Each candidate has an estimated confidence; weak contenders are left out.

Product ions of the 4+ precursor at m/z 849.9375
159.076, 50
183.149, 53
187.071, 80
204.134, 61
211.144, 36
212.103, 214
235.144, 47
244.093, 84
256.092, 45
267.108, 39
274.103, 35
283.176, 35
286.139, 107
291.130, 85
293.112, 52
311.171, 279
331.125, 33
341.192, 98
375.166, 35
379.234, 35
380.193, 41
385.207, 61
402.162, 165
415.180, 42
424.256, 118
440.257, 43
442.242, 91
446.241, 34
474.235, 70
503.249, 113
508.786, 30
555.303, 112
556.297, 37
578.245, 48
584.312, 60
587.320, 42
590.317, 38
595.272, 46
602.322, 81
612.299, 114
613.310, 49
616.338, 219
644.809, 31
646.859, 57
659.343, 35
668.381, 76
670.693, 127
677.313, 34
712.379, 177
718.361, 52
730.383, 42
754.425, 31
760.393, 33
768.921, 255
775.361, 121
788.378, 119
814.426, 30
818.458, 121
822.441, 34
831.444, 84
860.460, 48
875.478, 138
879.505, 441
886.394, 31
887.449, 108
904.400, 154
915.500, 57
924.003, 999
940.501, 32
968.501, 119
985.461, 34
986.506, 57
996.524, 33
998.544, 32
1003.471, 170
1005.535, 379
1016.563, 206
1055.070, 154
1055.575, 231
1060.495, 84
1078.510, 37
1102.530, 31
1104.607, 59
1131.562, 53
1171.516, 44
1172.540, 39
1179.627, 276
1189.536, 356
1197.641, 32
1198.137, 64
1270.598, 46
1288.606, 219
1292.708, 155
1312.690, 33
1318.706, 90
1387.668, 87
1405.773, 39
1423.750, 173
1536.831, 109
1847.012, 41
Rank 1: ASDQPIYEVGEVVYPNVIMIYHPQVITHGK (firm)
Modified residues: none; Elemental formula: C156H238N38O45S; Explained intensity: 81%; Cleavages seen: 23 of 29; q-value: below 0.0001; Protein: Ferredoxin oxidoreductase gamma subunit (forG2, O67231); Residues: 55-84; Organism: Aquifex aeolicus; Order not fixed by the main ion series: A1-S2, P5-I6, P23-I26, G29-K30
Peak identities: 159.076 (b2+), 183.149 (int(PI-CO)), 187.071 (int(GE)), 204.134 (y2+), 211.144 (int(PI)), 212.103 (int(PN)), 244.093 (int(DQ)), 256.092 (b3-H2O+), 274.103 (b3+), 286.139 (int(EVG)), 293.112 (int(YE)), 311.171 (int(PNV)), 331.125 (int(SDQ)), 341.192 (y3+), 375.166 (int(YPN)), 385.207 (int(VGEV)), 402.162 (b4+), 415.180 (int(EVGE)), 424.256 (int(PNVI)), 440.257 (y8++), 442.242 (y4+), 474.235 (int(VYPN)), 503.249 (int(PIYE)), 508.786 (y9++), 590.317 (y10++), 595.272 (b6-NH3+), 602.322 (int(PIYEV)), 612.299 (b6+), 616.338 (y16+++), 646.859 (y11++), 659.343 (int(PIYEVG)), 668.381 (int(PNVIMI)), 670.693 (y17+++), 712.379 (y12++), 768.921 (y13++), 775.361 (b7+), 818.458 (y14++), 875.478 (y15++), 879.505 (y8+), 886.394 (b8-H2O+), 904.400 (b8+), 924.003 (y16++), 985.461 (b9-H2O+), 996.524 (y17-H2O++), 998.544 (y9-H2O+), 1003.471 (b9+), 1005.535 (y17++), 1016.563 (y9+), 1055.070 (y18++), 1055.575 (y18++ 13C), 1060.495 (b10+), 1104.607 (y19++), 1171.516 (b11-H2O+), 1179.627 (y10+), 1189.536 (b11+), 1197.641 (y21++), 1198.137 (y21++ 13C), 1270.598 (b12-H2O+), 1288.606 (b12+), 1292.708 (y11+), 1387.668 (b13+), 1423.750 (y12+), 1536.831 (y13+), 1847.012 (y16+)

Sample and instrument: Taxon: Aquifex aeolicus. Sample details: strain: VF5; material: cells; medium: SME mineral medium with thiosulfate under H2/CO2; time: late exponential phase; extract: total protein extract (5% SDS), S-Trap digestion. Cleavage enzyme: trypsin. Spectra from Q Exactive, fragmentation method HCD.